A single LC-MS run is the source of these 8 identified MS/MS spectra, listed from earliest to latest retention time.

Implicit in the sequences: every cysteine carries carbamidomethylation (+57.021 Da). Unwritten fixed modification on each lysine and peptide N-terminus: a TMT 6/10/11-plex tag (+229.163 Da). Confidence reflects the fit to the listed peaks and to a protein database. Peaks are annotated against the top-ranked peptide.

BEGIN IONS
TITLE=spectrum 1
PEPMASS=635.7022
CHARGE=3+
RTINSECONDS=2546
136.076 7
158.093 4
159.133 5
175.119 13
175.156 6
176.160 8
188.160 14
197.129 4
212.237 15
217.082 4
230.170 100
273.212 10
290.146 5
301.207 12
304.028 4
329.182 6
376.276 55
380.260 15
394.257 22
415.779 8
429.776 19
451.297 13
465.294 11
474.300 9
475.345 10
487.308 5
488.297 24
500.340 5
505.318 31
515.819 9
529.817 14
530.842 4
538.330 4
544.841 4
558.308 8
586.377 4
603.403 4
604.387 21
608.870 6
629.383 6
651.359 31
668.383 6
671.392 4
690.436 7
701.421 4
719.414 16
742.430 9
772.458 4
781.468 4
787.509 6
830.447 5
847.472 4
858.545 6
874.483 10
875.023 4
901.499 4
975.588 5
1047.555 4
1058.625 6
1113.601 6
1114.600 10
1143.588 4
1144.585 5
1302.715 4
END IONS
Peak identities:
intact tag	230.170
a1	273.212
b1	301.207
y1	376.276
b3++	394.257
b4++	429.776
b5++	465.294
y2-H2O	487.308
y2	505.318
b6++	529.817
y3-H2O	586.377
y3	604.387
KEAA internal	629.383
b8++	651.359
y4	719.414
b3	787.509
y5-NH3	830.447
y5	847.472
b4	858.545
y7	1047.555
b6	1058.625
Interpretation: AKEAAEQDVEK, confident
Theoretical neutral mass: 1904.0823 Da
Share of listed intensity explained: 56%
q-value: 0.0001
Measured neutral mass: 1904.085 Da
Order taken from the database: K2-E3

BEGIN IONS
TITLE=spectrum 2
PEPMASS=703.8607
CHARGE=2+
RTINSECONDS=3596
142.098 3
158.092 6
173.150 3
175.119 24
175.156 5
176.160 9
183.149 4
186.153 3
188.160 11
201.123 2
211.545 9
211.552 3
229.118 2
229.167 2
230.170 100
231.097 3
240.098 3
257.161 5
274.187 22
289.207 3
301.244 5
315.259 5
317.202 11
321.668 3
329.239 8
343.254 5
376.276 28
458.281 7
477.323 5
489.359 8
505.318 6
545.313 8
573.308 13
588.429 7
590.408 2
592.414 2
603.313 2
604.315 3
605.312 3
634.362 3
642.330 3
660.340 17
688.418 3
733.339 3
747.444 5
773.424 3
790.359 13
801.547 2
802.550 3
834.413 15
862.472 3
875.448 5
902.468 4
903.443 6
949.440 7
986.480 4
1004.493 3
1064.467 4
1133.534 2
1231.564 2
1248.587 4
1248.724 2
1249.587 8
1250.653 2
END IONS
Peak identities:
y1-NH3	158.092
y1	175.119
intact tag	230.170
y2-NH3	257.161
y2	274.187
a1	315.259
b1	343.254
b2	458.281
a3	545.313
b3	573.308
b4	733.339
b5	790.359
y7	834.413
a6	875.448
b6	903.443
y8	949.440
b7-H2O	986.480
b7	1004.493
y9	1064.467
b8	1133.534
Interpretation: LDDCGLTEVR, confident
Theoretical neutral mass: 1405.7074 Da
Share of listed intensity explained: 54%
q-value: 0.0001
Measured neutral mass: 1405.707 Da
Order taken from the database: none
Probably co-isolated: SIDDLEEK [z=2] - y1 376.276, y2 505.318, y3 634.362, b4 660.340, y4 747.444, b5 773.424, y5 862.472, b6 902.468

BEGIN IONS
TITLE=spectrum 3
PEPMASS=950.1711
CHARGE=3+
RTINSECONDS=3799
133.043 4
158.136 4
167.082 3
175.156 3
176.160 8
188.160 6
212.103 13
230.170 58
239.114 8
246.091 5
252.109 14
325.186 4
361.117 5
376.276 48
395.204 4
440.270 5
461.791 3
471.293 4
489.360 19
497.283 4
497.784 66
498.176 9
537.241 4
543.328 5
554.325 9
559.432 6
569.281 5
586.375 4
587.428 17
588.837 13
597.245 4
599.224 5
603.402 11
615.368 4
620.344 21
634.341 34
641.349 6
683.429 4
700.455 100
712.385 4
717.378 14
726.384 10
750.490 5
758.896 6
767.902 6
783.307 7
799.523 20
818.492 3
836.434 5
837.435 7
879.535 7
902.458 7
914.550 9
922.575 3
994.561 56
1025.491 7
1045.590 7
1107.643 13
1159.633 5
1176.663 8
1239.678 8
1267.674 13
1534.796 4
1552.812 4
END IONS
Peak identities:
Imm-C(cam)	133.043
PN internal	212.103
intact tag	230.170
TH internal	239.114
NM internal	246.091
HN internal	252.109
PNI internal	325.186
NMD internal	361.117
y1	376.276
b3++	440.270
y2	489.360
b4++	497.784
HNMD internal	498.176
PSTHN internal	537.241
b5++	554.325
a1	559.432
y3-NH3	586.375
b1	587.428
y3	603.402
b6++	634.341
y4-NH3	683.429
y4	700.455
b8-H2O++	717.378
b8++	726.384
b2	750.490
b9-H2O++	767.902
y5	799.523
b10-H2O++	836.434
b3	879.535
b11++	902.458
y6	914.550
b4	994.561
b13++	1025.491
y7	1045.590
b5	1107.643
y8	1159.633
a6	1239.678
b6	1267.674
b9-H2O	1534.796
b9	1552.812
Interpretation: KYEDICPSTHNMDVPNIK, confident
Theoretical neutral mass: 2847.4868 Da
Share of listed intensity explained: 82%
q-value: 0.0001
Measured neutral mass: 2847.491 Da
Order taken from the database: P7-S8

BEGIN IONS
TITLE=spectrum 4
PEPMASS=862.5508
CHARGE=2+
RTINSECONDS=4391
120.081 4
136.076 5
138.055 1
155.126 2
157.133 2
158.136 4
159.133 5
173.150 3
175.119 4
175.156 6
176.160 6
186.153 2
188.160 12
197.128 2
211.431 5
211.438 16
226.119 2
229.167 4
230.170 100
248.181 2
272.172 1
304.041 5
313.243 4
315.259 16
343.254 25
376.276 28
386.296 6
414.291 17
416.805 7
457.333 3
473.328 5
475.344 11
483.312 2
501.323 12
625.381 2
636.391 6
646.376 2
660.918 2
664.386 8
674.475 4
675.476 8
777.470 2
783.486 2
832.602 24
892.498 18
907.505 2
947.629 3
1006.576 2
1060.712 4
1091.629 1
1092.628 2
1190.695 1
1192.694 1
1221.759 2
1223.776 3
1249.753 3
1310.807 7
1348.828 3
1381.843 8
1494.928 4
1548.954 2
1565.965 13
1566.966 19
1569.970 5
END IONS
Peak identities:
Imm-Y	136.076
intact tag	230.170
a1	315.259
b1	343.254
y1	376.276
a2	386.296
b2	414.291
y2-H2O	457.333
a3	473.328
y2	475.344
b3-H2O	483.312
b3	501.323
b7++	625.381
a4	636.391
b4-H2O	646.376
b4	664.386
b5	777.470
y3	832.602
b6	892.498
y4	947.629
y5	1060.712
a7	1221.759
y6	1223.776
b7	1249.753
y7	1310.807
b8	1348.828
y8	1381.843
Interpretation: LASYLDKVK, confident
Theoretical neutral mass: 1723.0852 Da
Share of listed intensity explained: 66%
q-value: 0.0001
Measured neutral mass: 1723.087 Da
Order taken from the database: none

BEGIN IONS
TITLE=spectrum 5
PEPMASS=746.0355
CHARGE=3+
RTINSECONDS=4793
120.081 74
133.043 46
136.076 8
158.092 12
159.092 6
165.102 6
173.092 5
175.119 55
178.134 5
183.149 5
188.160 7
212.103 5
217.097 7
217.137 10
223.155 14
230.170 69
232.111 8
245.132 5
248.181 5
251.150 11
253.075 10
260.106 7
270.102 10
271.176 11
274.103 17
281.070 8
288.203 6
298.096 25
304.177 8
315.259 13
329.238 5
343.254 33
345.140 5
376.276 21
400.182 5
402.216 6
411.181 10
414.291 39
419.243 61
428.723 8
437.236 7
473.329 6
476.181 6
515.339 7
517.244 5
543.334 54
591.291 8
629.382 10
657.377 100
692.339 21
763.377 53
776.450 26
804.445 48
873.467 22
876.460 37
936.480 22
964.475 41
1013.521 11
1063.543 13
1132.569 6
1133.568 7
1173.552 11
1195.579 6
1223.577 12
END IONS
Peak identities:
Imm-F	120.081
Imm-C(cam)	133.043
y1-NH3	158.092
AT internal	173.092
y1	175.119
ML-CO internal	217.137
HL-CO internal	223.155
intact tag	230.170
CV-CO internal	232.111
ML internal	245.132
HL internal	251.150
CV internal	260.106
CH-CO internal	270.102
y2-NH3	271.176
TGD internal	274.103
y2	288.203
CH internal	298.096
a1	315.259
b1	343.254
ATGD internal	345.140
y3-NH3	402.216
CHL internal	411.181
b2	414.291
y3	419.243
a3	515.339
y4-NH3	517.244
b3	543.334
y5	591.291
a4	629.382
b4	657.377
y6	692.339
y7	763.377
a5	776.450
b5	804.445
y8	876.460
a6	936.480
b6	964.475
y9	1013.521
b7	1063.543
y10	1173.552
a8	1195.579
b8	1223.577
Interpretation: LAENFCVCHLATGDMLR, confident
Theoretical neutral mass: 2235.0802 Da
Share of listed intensity explained: 86%
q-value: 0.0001
Measured neutral mass: 2235.085 Da
Order taken from the database: G13-D14

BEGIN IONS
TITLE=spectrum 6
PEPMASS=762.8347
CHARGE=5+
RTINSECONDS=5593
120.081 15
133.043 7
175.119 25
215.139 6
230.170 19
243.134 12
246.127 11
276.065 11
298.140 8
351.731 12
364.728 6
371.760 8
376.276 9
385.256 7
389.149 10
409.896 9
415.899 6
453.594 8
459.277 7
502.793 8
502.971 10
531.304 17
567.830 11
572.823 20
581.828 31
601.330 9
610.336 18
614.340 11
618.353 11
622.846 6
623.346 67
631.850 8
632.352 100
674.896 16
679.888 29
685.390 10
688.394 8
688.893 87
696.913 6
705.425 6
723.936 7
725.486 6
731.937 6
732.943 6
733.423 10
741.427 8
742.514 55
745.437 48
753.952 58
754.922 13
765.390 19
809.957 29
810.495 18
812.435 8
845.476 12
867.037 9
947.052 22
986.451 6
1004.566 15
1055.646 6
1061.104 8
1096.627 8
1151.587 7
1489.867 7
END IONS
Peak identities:
Imm-C(cam)	133.043
y1	175.119
TL internal	215.139
intact tag	230.170
LE internal	243.134
DC internal	276.065
b2++	351.731
y4++	371.760
y3	385.256
LDC internal	389.149
b5++	459.277
b6++	502.793
y11+++	502.971
b7++	531.304
b8-H2O++	572.823
b8++	581.828
b9-H2O++	623.346
b9++	632.352
b10-H2O++	679.888
b10++	688.893
y10-NH3++	696.913
y10++	705.425
y4-NH3	725.486
y4	742.514
b11++	745.437
y11++	753.952
b12++	809.957
y12++	810.495
b13++	845.476
y13++	867.037
y14++	947.052
y7	1055.646
y16++	1061.104
y17++	1096.627
b11	1489.867
Interpretation: KDGSASGTTLLEALDCILPPTRPTDKPLR, confident
Theoretical neutral mass: 3809.1329 Da
Share of listed intensity explained: 74%
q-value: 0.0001
Measured neutral mass: 3809.137 Da
Order taken from the database: K1-D2, G3-A5, L14-D15, P20-R22, P23-D25, P27-L28

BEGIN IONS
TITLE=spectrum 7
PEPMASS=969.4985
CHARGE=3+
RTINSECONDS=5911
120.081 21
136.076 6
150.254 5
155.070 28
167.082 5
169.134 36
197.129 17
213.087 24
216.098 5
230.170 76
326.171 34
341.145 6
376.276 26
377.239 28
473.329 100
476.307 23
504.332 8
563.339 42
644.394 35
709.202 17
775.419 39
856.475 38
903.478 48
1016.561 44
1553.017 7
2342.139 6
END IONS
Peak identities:
Imm-F	120.081
PV-CO internal	169.134
PV internal	197.129
PD internal	213.087
GGT internal	216.098
intact tag	230.170
PVE internal	326.171
PDQ internal	341.145
y1	376.276
b1	377.239
y2	473.329
b2	476.307
b3	563.339
y4	644.394
b5	775.419
y6	856.475
b6	903.478
b7	1016.561
Interpretation: FVSPDQLPVEFGGTMTDPDGNPK, probable
Theoretical neutral mass: 2905.4574 Da
Share of listed intensity explained: 89%
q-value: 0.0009
Measured neutral mass: 2905.474 Da
Order taken from the database: P4-D5, P8-D17, P18-D19, G20-N21

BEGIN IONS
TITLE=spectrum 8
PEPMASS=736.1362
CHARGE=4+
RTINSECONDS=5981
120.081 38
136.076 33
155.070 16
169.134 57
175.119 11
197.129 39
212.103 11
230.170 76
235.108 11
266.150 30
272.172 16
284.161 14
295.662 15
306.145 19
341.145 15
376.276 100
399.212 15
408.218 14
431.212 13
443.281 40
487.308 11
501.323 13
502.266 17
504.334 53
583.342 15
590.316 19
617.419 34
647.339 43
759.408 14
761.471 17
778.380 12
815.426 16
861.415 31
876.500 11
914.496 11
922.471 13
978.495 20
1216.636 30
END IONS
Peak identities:
Imm-F	120.081
VP-CO internal	169.134
VP internal	197.129
PN internal	212.103
intact tag	230.170
SF internal	235.108
PVS-H2O internal	266.150
PVS internal	284.161
SFA internal	306.145
PNE internal	341.145
y1	376.276
b3	443.281
y2-NH3	487.308
PVSFA internal	502.266
y2	504.334
b5-CH4SO	583.342
b4	590.316
y3	617.419
b5	647.339
y5	761.471
b6	778.380
b7-CH4SO	815.426
b7-H2O	861.415
y6	876.500
b8-CH4SO	914.496
b8	978.495
y9	1216.636
Interpretation: GVGM[+15.9949]GMTVPVSFAVFPNEDGSLQK, probable
Theoretical neutral mass: 2940.5131 Da
Share of listed intensity explained: 82%
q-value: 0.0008
Measured neutral mass: 2940.516 Da
Order taken from the database: G1-G3, T7-V8, P9-F15, P16-E18, G20-S21

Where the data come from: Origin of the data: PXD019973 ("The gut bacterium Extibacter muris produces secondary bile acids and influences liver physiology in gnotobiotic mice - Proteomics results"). The sample is from Mus musculus. Recorded for this sample: material: liver. The proteins underwent trypsin digestion. The measurements were made on Q Exactive HF.